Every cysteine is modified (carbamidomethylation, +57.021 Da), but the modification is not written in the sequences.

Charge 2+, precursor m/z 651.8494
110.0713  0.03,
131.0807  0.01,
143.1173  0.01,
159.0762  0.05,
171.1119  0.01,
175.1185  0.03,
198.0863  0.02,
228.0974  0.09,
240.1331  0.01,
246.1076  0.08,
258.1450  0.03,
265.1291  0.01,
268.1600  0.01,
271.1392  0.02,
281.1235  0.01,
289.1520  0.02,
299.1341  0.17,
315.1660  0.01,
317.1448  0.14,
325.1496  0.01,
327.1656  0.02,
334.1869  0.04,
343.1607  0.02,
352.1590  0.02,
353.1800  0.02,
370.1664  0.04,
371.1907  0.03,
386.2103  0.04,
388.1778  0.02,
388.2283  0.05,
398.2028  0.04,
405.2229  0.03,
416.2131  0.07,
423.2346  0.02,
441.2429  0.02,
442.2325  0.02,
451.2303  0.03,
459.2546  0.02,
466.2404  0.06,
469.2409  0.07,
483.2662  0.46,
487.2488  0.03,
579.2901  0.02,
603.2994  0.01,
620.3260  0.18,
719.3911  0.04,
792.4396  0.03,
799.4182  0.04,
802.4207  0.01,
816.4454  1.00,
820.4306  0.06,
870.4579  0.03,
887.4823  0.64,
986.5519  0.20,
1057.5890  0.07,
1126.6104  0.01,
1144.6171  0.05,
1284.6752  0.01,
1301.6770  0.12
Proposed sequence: TGSAVAPVHPPNR
Confidence in the match: 99%
Lower-ranked matches: none in contention
Formula: C56H91N19O17
Precursor error: +0.2 ppm
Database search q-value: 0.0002
Order not shown by the fragments: T1-G2, P11-N12
Identified fragments: 110.0713 = Imm-H; 131.0807 = a2+; 143.1173 = int AV-CO; 159.0762 = b2+; 171.1119 = int AV; 175.1185 = y1+; 228.0974 = b3-H2O+; 240.1331 = int SAV-H2O; 246.1076 = b3+; 258.1450 = int SAV; 289.1520 = a4+; 299.1341 = b4-H2O+; 315.1660 = int GSAV; 317.1448 = b4+; 334.1869 = int PVH; 386.2103 = y3+; 398.2028 = b5-H2O+; 405.2229 = int APVH; 416.2131 = b5+; 459.2546 = a6+; 466.2404 = y4-NH3+; 469.2409 = b6-H2O+; 483.2662 = y4+; 487.2488 = b6+; 603.2994 = y5-NH3+; 620.3260 = y5+; 719.3911 = y6+; 792.4396 = a9+; 799.4182 = y7-NH3+; 802.4207 = b9-H2O+; 816.4454 = y7+; 820.4306 = b9+; 870.4579 = y8-NH3+; 887.4823 = y8+; 986.5519 = y9+; 1057.5890 = y10+; 1126.6104 = y11-H2O+; 1144.6171 = y11+

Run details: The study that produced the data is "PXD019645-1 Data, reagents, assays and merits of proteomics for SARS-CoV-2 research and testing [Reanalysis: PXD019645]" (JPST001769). The protease used was trypsin. Spectrometer: Orbitrap Fusion Lumos.